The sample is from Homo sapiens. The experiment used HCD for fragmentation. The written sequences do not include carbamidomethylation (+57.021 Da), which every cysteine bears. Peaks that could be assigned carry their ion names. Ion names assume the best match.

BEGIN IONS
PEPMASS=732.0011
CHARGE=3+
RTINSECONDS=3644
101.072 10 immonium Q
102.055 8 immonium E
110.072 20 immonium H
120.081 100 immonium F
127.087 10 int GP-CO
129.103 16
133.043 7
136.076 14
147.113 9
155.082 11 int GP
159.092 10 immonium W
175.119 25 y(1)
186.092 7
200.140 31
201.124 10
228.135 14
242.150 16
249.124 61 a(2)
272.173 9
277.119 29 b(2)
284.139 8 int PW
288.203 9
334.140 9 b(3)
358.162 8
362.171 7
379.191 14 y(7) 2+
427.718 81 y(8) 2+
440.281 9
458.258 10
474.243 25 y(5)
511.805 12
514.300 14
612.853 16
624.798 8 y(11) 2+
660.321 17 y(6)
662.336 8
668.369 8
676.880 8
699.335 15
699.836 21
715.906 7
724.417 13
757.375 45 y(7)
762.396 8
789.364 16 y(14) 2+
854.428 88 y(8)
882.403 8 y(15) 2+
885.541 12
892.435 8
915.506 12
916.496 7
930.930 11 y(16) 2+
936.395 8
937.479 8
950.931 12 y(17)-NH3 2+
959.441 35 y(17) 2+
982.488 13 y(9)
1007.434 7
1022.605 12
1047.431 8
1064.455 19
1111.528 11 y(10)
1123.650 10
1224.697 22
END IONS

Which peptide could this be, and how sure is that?
* FEGPWNSQHEQPPWGGGQR	99%

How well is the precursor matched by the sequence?
Computed m/z 731.9998, giving +1.7 ppm error.

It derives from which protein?
Calcium homeostasis endoplasmic reticulum protein (CHERP, Q8IWX8), residues 492 to 510.

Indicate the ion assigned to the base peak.
At m/z 120.081 the ion is immonium F, which denotes the immonium ion of phenylalanine.